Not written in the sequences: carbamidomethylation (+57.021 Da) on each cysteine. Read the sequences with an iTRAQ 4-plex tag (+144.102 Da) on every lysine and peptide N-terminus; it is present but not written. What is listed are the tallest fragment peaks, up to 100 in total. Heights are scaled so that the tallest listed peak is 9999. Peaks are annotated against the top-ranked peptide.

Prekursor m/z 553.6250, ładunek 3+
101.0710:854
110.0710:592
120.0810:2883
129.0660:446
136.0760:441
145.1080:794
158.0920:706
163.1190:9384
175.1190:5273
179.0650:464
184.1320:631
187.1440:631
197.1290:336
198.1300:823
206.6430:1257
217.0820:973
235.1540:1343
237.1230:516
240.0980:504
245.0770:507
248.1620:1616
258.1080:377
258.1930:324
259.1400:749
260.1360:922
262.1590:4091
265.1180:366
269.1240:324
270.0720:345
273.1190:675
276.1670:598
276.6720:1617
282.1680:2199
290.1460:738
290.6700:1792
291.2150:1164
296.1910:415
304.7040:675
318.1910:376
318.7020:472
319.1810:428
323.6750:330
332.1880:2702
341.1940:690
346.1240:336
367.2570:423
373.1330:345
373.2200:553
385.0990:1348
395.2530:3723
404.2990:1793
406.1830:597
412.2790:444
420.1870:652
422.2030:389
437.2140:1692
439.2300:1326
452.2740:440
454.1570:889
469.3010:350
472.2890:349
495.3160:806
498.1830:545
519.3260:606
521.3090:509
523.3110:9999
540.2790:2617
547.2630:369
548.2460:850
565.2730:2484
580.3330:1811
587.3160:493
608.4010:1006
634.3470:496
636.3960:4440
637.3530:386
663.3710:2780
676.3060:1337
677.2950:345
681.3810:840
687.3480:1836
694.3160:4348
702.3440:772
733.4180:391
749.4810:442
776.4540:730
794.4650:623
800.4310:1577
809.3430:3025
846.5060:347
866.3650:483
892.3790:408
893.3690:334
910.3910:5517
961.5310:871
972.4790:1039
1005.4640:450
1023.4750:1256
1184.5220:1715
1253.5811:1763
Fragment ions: y1 = 175.12; y2 = 290.15; y3 = 437.21; y4 = 565.27; y5 = 694.32; y6 = 809.34; y7 = 910.39; y8 = 1023.48; b1 = 282.17; b2 = 395.25; b2(2+) = 198.13; b3 = 523.31; b3(2+) = 262.16; b4 = 636.40; b4(2+) = 318.70; b5 = 749.48; y1-17 = 158.09; y2-17 = 273.12; y3-17 = 420.19; y4-18 = 547.26; y4-17 = 548.25; y5-18 = 676.31; y5-17 = 677.30; y7-18 = 892.38; y7-17 = 893.37; y8-18 = 1005.46; a2 = 367.26; a3 = 495.32; a4 = 608.40; TD internal = 217.08; EQ-18 internal = 240.10; DE internal = 245.08; EQ internal = 258.11; TDE internal = 346.12; DEQ internal = 373.13; imm. Q = 101.07; imm. H = 110.07; imm. F = 120.08; whole tag = 145.11
Best hit: HIQILTDEQFDR
Match probability: 99%
Mods: only the fixed ones
Theoretical neutral mass: 1657.8546 Da
Precursor mass error: -0.8 ppm
Explained intensity: 52%
Organism: Mus musculus
Neutral mass: 1657.853 Da
Order not fixed by the main ion series: none

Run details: The sample was taken from Mus musculus. Sample conditions: material: sperm; itraq mix: Cmtm4 knockout and wild type. The digest was prepared with trypsin. Instrument | Q Exactive.